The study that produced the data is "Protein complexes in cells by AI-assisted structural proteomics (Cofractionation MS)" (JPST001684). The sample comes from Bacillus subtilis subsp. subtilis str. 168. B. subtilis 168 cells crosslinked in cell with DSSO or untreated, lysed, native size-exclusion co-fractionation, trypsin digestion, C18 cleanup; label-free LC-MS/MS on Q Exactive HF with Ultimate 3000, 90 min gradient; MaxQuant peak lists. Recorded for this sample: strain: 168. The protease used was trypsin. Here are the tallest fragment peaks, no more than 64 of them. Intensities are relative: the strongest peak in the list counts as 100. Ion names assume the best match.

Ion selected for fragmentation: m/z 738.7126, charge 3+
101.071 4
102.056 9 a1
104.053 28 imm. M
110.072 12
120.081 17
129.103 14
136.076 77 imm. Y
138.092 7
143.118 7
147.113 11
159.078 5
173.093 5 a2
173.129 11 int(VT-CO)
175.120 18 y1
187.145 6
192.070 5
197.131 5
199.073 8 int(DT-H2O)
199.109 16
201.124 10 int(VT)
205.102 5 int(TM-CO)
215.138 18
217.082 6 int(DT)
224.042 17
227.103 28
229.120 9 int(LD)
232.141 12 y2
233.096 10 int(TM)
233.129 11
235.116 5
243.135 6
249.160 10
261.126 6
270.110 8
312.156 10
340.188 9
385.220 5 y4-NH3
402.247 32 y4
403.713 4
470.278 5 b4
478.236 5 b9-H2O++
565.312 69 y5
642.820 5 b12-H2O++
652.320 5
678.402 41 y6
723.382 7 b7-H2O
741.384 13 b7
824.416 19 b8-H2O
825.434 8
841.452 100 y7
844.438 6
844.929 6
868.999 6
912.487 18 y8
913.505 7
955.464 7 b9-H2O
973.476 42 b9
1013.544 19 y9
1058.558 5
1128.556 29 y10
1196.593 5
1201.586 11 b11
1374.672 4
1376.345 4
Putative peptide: EAIRN(+0.98)GVTMLDTAYIYGIGR (confidence 0.95)
Modifications: deamidation on N5 | Elemental formula: C97H156N26O31S | Precursor error: +0.4 ppm | Measured neutral mass: 2213.116 Da | Residues whose order the peaks leave open: E1-R4, N5-V7, T8-M9, G17-I18